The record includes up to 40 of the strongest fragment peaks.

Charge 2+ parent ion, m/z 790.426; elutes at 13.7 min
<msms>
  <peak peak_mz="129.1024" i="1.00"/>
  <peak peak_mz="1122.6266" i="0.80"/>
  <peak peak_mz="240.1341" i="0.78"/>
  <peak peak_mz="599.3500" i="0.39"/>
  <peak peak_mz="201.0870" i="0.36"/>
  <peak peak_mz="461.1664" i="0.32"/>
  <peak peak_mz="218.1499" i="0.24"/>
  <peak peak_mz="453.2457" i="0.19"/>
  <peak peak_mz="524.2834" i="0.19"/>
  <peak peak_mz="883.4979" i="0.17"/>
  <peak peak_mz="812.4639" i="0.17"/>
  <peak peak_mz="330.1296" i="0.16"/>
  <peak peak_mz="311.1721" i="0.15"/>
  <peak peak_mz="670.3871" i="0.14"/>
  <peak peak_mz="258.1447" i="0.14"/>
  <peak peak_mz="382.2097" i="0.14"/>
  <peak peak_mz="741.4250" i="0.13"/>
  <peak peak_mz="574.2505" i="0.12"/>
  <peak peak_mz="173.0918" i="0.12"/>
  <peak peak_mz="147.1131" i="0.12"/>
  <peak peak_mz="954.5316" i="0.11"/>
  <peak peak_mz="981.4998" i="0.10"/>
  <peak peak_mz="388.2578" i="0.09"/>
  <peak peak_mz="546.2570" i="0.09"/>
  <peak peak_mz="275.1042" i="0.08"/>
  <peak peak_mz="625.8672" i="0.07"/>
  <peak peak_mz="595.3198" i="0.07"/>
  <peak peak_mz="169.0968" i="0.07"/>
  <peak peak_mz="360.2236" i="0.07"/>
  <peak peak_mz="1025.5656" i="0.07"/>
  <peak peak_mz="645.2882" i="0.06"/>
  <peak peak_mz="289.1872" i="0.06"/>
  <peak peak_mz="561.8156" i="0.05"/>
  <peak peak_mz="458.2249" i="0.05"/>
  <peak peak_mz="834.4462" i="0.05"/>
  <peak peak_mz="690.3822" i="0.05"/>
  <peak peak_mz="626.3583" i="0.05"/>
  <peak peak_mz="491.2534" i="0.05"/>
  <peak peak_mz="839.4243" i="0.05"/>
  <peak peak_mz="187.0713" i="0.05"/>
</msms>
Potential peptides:
- AEEKPAAAAAAPAAAAAK (99%)
Molecular formula: C68H114N20O23
Calculated mass: 1578.8366 Da
Backbone bonds with an ion: 14 of 17
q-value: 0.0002
Residues whose order the peaks leave open: A1-E2, P12-A14
Peak labels: 147.1131 y1 +K; 218.1499 y2 +A; 289.1872 y3 +A; 360.2236 y4 +A; 599.3500 y7 +PAA; 670.3871 y8 +A; 741.4250 y9 +A; 812.4639 y10 +A; 883.4979 y11 +A; 954.5316 y12 +A; 1025.5656 y13 +A; 1122.6266 y14 +P; 561.8156 y14²⁺; 625.8672 y15²⁺ +K; 690.3822 y16²⁺ +E; 201.0870 b2 +AE; 330.1296 b3 +E; 458.2249 b4 +K; 839.4243 b9; 981.4998 b11 +AA; 491.2534 b11²⁺; 129.1024 y1-H2O; 173.0918 a2; 169.0968 int PA; 240.1341 int PAA; 258.1447 int EK; 311.1721 int PAAA; 382.2097 int PAAAA; 453.2457 int PAAAAA

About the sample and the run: Proteins were proteolysed with trypsin. Spectra were acquired by HCD fragmentation; the instrument was Q Exactive.